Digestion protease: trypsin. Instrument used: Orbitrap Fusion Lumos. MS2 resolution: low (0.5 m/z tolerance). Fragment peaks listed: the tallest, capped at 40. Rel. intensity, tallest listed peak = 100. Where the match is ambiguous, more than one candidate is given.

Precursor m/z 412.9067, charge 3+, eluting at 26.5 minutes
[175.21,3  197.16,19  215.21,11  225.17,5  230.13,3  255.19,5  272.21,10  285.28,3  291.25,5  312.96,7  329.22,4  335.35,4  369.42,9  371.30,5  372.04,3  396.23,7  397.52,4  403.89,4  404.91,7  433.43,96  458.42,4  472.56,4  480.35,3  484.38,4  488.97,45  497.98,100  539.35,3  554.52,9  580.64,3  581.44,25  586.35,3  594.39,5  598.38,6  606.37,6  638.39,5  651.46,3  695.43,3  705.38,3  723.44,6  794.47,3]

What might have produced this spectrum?
ELEGARPLVPR, 99%

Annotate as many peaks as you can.
y(1) (175.21) | y(2) (272.21) | y(3) (371.30) | y(4) (484.38) | y(5) (581.44) | y(5)++ (291.25) | y(6)++ (369.42) | y(7)++ (404.91) | y(8)++ (433.43) | y(9)++ (497.98) | y(10)++ (554.52) | y(2)-NH3 (255.19) | y(9)-H2O++ (488.97) | b(2)-H2O (225.17) | b(6)-H2O (638.39) | a(2) (215.21)

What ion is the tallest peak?
The ion observed at m/z 497.98 is y(9)++. It represents the last 9 residues (EGARPLVPR), charge 2+.

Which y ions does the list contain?
y1, y2, y3, y4, y5, y6, y7, y8, y9 and y10.